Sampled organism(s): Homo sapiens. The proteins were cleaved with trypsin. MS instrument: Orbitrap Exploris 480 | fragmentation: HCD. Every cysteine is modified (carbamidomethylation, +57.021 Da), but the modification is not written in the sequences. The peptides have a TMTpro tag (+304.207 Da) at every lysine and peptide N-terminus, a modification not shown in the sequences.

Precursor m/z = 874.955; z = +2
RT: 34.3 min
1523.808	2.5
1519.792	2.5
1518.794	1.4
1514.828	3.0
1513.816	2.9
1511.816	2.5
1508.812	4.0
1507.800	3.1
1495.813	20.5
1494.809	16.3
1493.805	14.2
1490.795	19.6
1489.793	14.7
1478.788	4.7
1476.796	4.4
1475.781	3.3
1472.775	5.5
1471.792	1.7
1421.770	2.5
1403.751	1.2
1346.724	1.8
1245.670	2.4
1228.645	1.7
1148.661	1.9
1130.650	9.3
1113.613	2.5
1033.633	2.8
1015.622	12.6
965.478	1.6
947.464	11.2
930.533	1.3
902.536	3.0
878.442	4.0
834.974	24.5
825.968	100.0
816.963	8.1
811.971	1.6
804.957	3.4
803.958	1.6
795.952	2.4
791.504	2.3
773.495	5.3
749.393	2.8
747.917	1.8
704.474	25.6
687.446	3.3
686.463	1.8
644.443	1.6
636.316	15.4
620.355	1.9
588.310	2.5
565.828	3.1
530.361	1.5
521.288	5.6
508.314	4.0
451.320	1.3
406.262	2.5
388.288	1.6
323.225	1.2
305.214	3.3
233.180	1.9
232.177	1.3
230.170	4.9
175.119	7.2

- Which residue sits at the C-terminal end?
  R, arginine.

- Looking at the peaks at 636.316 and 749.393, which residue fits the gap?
  Delta = 113.077; match: leucine or isoleucine (L/I) (residue mass 113.084).

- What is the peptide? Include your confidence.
  TDDIES[+79.9663]PKR
Posterior probability: 0.99

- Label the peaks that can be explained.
  y1: 175.12
y3: 704.47
b1: 406.26
b2: 521.29
b3: 636.32
b4: 749.39
b5: 878.44
y3-H2O: 686.46
y3-NH3: 687.45
y4-H3PO4: 773.50
y5-H3PO4: 902.54
y6-H3PO4: 1015.62
y6-H3PO4^2: 508.31
y7-H3PO4: 1130.65
y7-H3PO4^2: 565.83
y8-H3PO4: 1245.67
b6-H3PO4: 947.46
parent-H3PO4^2: 825.97
PK internal: 530.36
cleaved tag: 305.21

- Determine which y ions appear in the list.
  y1 and y3.

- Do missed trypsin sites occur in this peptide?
  1, namely after K8.

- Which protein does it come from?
  LIM and calponin homology domains-containing protein 1 (LIMCH1, Q9UPQ0), residues 164 to 172.

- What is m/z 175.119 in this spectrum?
  That peak, m/z 175.119, is y1: the last residue (R), charge 1+.